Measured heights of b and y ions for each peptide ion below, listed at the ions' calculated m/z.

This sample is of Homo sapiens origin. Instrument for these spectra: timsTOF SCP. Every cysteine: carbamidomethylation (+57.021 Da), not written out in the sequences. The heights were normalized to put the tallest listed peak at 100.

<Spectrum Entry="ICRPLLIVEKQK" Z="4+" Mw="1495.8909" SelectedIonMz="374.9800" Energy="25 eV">
<mz>275.171 403.266 527.276 532.309 631.377 640.360 753.444 965.596</mz>
<rel_int>31.7 32.2 100.0 19.5 34.6 26.8 24.4 29.3</rel_int>
<assignment>"y2" "y3" "b4" "y4" "y5" "b5" "b6" "b8"</assignment>
</Spectrum>

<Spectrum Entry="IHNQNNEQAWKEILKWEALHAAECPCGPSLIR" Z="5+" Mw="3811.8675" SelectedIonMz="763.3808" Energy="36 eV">
<mz>251.150 288.203 293.190 365.193 401.287 401.716 425.694 450.242 488.319 585.372 607.295 642.393 721.338 790.887 802.424 803.392 826.406 850.380 890.927 899.477 978.439</mz>
<rel_int>66.4 7.8 100.0 36.7 34.4 96.1 50.8 28.9 59.4 72.7 29.7 91.4 46.1 45.3 49.2 60.9 17.2 16.4 23.4 25.8 7.0</rel_int>
<assignment>"b2" "y2" "y5²⁺" "b3" "y3" "y7²⁺" "b7²⁺" "y8²⁺" "y4" "y5" "b5" "y6" "b6" "y14²⁺" "y7" "b13²⁺" "y15²⁺" "b7" "y16²⁺" "y8" "b8"</assignment>
</Spectrum>

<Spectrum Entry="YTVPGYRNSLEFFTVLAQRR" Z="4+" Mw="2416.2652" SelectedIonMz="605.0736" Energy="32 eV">
<mz>265.118 322.204 371.738 422.262 461.239 495.796 530.316 569.330 633.851 643.400 714.351 733.909 790.931 843.516 950.513 1266.695</mz>
<rel_int>54.3 100.0 93.5 100.0 46.7 84.8 88.0 60.9 58.7 71.7 26.1 84.8 81.5 9.8 58.7 35.9</rel_int>
<assignment>"b2" "y5²⁺" "y6²⁺" "y7²⁺" "b4" "y8²⁺" "y4" "y9²⁺" "y10²⁺" "y5" "b12²⁺" "y12²⁺" "y13²⁺" "y7" "y15²⁺" "y10"</assignment>
</Spectrum>

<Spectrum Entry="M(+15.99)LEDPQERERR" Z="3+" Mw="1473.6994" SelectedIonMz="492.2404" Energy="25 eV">
<mz>261.127 331.220 437.236 485.762 505.196 543.276 607.797 650.801 664.339</mz>
<rel_int>12.5 13.1 76.8 100.0 24.4 48.2 62.5 22.0 46.4</rel_int>
<assignment>"b2" "y2" "y6²⁺" "y7²⁺" "b4" "y8²⁺" "y9²⁺" "b10²⁺" "y10²⁺"</assignment>
</Spectrum>

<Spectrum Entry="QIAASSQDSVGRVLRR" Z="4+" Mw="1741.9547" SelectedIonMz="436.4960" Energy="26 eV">
<mz>313.187 350.240 378.751 384.224 428.285 444.304 471.801 529.315 543.373 558.288 593.344 636.860 680.376 715.895</mz>
<rel_int>37.7 51.9 63.2 100.0 76.4 35.8 100.0 65.1 49.0 30.2 37.7 50.9 49.0 64.2</rel_int>
<assignment>"b3" "y5²⁺" "y6²⁺" "b4" "y7²⁺" "y3" "y8²⁺" "y9²⁺" "y4" "b6" "y10²⁺" "y11²⁺" "y12²⁺" "y13²⁺"</assignment>
</Spectrum>

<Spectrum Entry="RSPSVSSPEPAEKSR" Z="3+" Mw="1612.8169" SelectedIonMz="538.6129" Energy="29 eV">
<mz>244.140 262.151 295.666 307.666 344.193 390.246 399.709 428.225 457.241 464.230 500.757 519.289 527.294 544.273 548.275 590.326 614.326 687.378 701.358 798.410 816.421 913.474 927.453 1087.538</mz>
<rel_int>15.1 17.2 14.6 16.7 79.1 20.7 12.7 20.2 24.1 10.1 23.9 6.9 14.1 16.7 31.0 14.1 13.5 100.0 29.4 6.9 15.9 21.8 6.1 11.1</rel_int>
<assignment>"b2" "y2" "y5²⁺" "b6²⁺" "y6²⁺" "y3" "b8²⁺" "b4" "y8²⁺" "b9²⁺" "y9²⁺" "y4" "b5" "y10²⁺" "b11²⁺" "y5" "b6" "y6" "b7" "b8" "y7" "y8" "b9" "y10"</assignment>
</Spectrum>